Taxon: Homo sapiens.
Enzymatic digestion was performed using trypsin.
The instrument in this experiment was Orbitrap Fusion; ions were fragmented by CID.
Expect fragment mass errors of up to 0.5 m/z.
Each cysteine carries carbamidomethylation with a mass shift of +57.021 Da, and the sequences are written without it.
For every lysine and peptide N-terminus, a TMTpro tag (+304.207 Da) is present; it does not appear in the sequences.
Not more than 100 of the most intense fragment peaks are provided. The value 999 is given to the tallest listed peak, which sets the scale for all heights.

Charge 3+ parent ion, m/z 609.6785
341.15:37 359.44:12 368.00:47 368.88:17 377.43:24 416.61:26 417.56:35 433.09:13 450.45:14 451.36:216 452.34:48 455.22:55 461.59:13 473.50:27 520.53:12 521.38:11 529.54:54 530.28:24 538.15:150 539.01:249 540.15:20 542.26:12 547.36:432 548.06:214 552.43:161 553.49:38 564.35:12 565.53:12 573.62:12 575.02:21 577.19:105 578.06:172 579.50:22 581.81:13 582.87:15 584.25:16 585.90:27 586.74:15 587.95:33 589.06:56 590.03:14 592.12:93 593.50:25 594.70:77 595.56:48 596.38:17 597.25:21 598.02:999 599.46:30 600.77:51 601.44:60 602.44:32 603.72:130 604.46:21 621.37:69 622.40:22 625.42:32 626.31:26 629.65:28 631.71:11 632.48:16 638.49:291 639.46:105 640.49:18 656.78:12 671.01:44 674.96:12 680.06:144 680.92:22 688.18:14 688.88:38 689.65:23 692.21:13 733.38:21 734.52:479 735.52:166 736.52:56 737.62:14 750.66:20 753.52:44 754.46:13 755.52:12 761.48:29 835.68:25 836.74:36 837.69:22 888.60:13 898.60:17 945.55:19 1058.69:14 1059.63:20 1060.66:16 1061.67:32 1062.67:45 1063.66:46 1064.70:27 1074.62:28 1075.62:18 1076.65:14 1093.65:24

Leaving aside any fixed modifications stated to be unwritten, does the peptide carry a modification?
No modifications to list.

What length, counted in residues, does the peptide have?
It has 12 residues.

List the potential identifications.
STQLPGGENSTK - confident, 99%

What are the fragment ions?
734.52 is b(4); 547.36 is y(8)++; 638.49 is b(10)++; 451.36 is y(1); 552.43 is y(2); 538.15 is b(8)++; 680.06 is b(11)-H2O++; 639.46 is y(3); 621.37 is b(3); 452.34 is y(1) iso1; 753.52 is y(4); 553.49 is y(2) iso1; 688.88 is b(11)++; 1074.62 is b(8); 1093.65 is y(8); 640.49 is y(3) iso1; 1075.62 is b(8) iso1; 754.46 is y(4) iso1

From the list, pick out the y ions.
y1, y2, y3, y4 and y8.

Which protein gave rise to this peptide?
ATPase PAAT (PAAT, Q9H8K7), residues 279 to 290.